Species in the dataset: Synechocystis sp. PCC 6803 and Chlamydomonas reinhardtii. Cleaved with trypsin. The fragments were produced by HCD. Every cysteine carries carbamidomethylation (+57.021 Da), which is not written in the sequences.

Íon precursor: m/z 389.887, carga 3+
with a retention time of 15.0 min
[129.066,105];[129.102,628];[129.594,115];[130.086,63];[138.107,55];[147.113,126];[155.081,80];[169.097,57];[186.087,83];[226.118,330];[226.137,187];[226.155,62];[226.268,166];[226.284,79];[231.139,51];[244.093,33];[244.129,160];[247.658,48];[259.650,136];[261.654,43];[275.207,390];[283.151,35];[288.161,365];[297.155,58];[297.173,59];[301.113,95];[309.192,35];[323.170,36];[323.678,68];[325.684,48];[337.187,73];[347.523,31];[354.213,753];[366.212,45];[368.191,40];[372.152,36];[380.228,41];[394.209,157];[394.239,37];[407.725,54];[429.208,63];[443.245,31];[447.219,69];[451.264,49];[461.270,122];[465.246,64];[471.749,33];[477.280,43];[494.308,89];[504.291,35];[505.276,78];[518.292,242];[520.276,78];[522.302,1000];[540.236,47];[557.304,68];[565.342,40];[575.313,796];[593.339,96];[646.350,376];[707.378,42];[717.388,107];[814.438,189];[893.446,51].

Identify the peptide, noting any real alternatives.
KPGAPAAGGADKK 0.99

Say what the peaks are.
int. GA = 129.066 | y1-H2O = 129.102 | y2-NH3 2+ = 129.594 | y1-NH3 = 130.086 | y2 2+ = 138.107 | y1 = 147.113 | int. PG = 155.081 | b4-NH3 2+ = 169.097 | int. AGG = 186.087 | int. PGA = 226.118 | b5 2+ = 226.137 | b2 = 226.155 | y4 2+ = 231.139 | int. GAD = 244.093 | int. DK = 244.129 | y5 2+ = 259.650 | b6 2+ = 261.654 | y2 = 275.207 | y6 2+ = 288.161 | int. GAPA = 297.155 | b7 2+ = 297.173 | int. GGAD = 301.113 | int. PGAP = 323.170 | y7 2+ = 323.678 | b8 2+ = 325.684 | b4-NH3 = 337.187 | b4 = 354.213 | int. PGAPA = 394.209 | y9 2+ = 407.725 | y10 2+ = 443.245 | b5 = 451.264 | y4 = 461.270 | int. PGAPAA = 465.246 | y11 2+ = 471.749 | a6 = 494.308 | b6-H2O = 504.291 | b6-NH3 = 505.276 | y5 = 518.292 | y12 2+ = 520.276 | b6 = 522.302 | y6-H2O = 557.304 | a7 = 565.342 | y6 = 575.313 | b7 = 593.339 | y7 = 646.350 | b9 = 707.378 | y8 = 717.388 | y9 = 814.438 | b11 = 893.446

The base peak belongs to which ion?
m/z 522.302 = b6; the first 6 residues (KPGAPA), charge 1+.

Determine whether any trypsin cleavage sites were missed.
missed=1; after K12.

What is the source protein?
glutamate--tRNA ligase (CHLRE_11g467547v5, A8JF35, Chlamydomonas reinhardtii), residues 174 to 186.